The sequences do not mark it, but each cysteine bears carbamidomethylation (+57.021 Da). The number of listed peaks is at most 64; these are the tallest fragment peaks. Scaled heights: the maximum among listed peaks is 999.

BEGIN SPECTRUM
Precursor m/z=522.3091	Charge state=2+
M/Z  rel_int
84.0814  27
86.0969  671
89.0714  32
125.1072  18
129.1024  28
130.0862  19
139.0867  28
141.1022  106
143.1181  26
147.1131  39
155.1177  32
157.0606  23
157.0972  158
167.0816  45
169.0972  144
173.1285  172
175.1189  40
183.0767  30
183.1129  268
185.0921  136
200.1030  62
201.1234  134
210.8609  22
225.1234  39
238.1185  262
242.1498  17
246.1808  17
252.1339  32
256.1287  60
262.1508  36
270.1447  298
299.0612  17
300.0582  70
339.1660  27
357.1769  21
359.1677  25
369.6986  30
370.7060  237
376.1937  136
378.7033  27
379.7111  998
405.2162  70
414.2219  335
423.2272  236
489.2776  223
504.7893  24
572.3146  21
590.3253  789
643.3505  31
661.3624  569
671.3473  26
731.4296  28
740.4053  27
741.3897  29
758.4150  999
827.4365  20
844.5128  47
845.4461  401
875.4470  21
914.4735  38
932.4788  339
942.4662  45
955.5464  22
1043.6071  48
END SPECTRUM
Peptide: AQLDKEIVK (confidence 30%)
Fragment assignments:
m/z 84.0814: Imm-K-17
m/z 86.0969: Imm-L/I
m/z 129.1024: y(1)-18
m/z 130.0862: y(1)-17
m/z 147.1131: y(1)
m/z 183.0767: b(2)-17
m/z 200.1030: b(2)
m/z 246.1808: y(2)
m/z 270.1447: b(5)-17^2+
m/z 731.4296: y(6)
m/z 844.5128: y(7)
m/z 955.5464: y(8)-17
m/z 1043.6071: p

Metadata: The specimen is from Nitrososphaera viennensis EN76. Experimental condition: strain: EN76; material: membrane fraction; medium: freshwater medium with ammonium chloride and pyruvate; setting: continuous bioreactor culture; extract: n-dodecyl-beta-D-maltoside solubilised membrane proteins, gel bands. Digestion of the proteins employed trypsin. What were the spectra measured on? Q Exactive HF. Multiply charged fragments may be listed at their singly charged m/z, since the data were charge-deconvoluted.